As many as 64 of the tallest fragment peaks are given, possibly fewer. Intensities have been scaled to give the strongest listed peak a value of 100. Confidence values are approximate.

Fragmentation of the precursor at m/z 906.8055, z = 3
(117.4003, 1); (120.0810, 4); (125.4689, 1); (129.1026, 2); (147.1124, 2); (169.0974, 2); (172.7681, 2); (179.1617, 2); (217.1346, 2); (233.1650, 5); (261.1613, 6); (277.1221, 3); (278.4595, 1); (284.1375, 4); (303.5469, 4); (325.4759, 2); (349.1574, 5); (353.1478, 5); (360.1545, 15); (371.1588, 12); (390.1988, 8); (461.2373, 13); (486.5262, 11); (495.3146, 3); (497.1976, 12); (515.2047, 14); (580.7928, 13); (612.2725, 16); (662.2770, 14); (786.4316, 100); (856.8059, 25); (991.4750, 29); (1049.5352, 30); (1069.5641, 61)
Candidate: IFEAVVTKPVDFTSDPWPAISEAAK
Confidence: 90%
Mods: none; Explained intensity: 48%; Bonds covered: 6 of 24; Source protein: Uncharacterized protein (CHLRE_17g705000v5, A8IPQ9); Location: 379-403; Neutral mass: 2717.395 Da
Peaks accounted for: 120.0810 is F immonium, 129.1026 is y1-H2O, 147.1124 is y1, 169.0974 is internal PA, 233.1650 is a2, 261.1613 is b2, 284.1375 is internal PW, 390.1988 is b3, 461.2373 is b4, 786.4316 is y8, 1069.5641 is y10

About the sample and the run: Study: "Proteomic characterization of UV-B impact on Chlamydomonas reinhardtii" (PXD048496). Sample source (organism): Chlamydomonas reinhardtii. Experimental condition: material: cells, membrane-enriched pellet; treatment: UV-B; time: 16 h; medium: High Salt Medium. The protein sample was treated with trypsin for digestion. For these measurements the instrument was Q Exactive HF.